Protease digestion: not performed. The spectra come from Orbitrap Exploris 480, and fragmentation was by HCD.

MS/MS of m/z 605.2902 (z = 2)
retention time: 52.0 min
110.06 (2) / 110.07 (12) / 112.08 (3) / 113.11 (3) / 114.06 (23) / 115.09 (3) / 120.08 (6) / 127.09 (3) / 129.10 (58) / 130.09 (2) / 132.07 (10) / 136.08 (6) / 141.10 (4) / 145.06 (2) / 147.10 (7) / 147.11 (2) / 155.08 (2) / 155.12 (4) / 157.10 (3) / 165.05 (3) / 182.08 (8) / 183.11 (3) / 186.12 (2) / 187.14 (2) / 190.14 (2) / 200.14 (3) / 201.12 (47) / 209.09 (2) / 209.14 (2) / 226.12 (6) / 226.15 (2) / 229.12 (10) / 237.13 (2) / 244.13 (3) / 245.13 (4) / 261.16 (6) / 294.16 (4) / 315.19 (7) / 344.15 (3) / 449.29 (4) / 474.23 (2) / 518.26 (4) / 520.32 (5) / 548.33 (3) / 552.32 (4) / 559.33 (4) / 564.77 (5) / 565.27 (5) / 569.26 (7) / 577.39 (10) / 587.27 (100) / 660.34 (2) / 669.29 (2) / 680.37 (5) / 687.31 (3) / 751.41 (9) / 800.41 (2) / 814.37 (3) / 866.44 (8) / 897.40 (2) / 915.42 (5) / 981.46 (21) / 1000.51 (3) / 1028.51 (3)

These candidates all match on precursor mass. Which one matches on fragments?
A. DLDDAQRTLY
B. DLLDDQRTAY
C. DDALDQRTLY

A, DLDDAQRTLY.

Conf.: firm, 99%
Identified fragments:
imm. Y	136.08
y1	182.08
a2	201.12
b2	229.12
b3	344.15
y4	552.32
y5	680.37
y6	751.41
b7	814.37
y7	866.44
b8-18	897.40
b8	915.42
y8	981.46
a9	1000.51
b9	1028.51